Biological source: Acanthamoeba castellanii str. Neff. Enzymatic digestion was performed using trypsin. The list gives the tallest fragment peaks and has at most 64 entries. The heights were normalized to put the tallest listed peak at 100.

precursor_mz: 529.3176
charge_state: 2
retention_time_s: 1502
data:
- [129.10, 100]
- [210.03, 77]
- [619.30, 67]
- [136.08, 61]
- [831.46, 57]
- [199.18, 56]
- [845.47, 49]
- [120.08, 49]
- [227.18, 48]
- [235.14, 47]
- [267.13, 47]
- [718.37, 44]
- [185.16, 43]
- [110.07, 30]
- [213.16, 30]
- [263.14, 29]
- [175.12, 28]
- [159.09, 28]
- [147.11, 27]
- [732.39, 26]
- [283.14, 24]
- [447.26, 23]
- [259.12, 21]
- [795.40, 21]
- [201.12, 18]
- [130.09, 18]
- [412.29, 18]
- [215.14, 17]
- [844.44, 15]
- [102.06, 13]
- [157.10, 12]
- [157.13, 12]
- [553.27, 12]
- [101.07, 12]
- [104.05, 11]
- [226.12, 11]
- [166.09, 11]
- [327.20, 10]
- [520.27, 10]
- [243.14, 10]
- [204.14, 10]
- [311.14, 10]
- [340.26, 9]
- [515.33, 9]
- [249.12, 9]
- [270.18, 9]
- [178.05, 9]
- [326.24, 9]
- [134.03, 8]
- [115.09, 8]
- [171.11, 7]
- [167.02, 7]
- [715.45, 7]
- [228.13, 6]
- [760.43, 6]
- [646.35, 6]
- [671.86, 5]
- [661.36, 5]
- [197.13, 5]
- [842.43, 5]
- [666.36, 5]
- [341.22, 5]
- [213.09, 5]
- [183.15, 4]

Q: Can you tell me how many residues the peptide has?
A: Peptide length = 11 residues.

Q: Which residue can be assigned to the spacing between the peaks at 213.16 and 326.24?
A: The interval measures 113.08 and matches leucine or isoleucine (L/I), residue mass 113.08.

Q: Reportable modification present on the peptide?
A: No.

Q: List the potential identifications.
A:
* VILLGDSGVGK (firm, 99%)

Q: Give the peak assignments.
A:
- y1, 147.11
- y2, 204.14
- y5, 447.26
- y7, 619.30
- y8, 732.39
- y9, 845.47
- b2, 213.16
- b3, 326.24
- y1-H2O, 129.10
- y1-NH3, 130.09
- a2, 185.16
- internal ILL, 340.26

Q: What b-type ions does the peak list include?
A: b2 and b3.

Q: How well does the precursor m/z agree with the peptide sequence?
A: Since the calculated m/z is 529.3162, the error works out to +2.6 ppm.

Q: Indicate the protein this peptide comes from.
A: Rab7/RabGfamily small GTPase (ACA1_325150, L8GPH2), residues 10 to 20.

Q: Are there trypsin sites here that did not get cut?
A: Zero missed sites.